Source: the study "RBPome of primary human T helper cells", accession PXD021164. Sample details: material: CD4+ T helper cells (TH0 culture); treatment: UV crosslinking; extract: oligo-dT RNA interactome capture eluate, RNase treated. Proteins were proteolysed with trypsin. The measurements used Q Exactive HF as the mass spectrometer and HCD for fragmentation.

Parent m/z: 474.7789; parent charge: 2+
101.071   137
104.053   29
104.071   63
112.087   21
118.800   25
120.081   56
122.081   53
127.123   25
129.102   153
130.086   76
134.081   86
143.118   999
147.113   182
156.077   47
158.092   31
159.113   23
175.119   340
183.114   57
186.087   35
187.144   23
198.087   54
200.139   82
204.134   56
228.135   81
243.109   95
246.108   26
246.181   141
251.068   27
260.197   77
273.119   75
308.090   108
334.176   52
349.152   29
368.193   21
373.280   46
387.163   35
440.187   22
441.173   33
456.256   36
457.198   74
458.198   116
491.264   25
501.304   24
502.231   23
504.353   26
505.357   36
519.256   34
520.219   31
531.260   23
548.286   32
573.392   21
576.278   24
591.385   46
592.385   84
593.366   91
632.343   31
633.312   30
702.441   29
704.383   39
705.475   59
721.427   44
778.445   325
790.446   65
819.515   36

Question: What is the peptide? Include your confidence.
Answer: [Carbamidomethyl]-IGQGYLIK (0.85)

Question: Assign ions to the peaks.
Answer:
101.071,immonium Q
129.102,y1-H2O
130.086,y1-NH3
143.118,a1
147.113,y1
158.092,GQ-CO internal
186.087,GQ internal
200.139,a2
228.135,b2
243.109,GQG internal
260.197,y2
334.176,GYL internal
349.152,QGY internal
373.280,y3
548.286,a5
576.278,b5
593.366,y5
721.427,y6
778.445,y7

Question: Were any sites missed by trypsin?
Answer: It has none.

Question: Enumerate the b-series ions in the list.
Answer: b2 and b5.

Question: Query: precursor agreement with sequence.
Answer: m/z calculated: 474.7793. Resulting error: -0.8 ppm.

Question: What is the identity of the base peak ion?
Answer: Peak at m/z 143.118, assigned a1: the first residue (I), charge 1+, minus CO.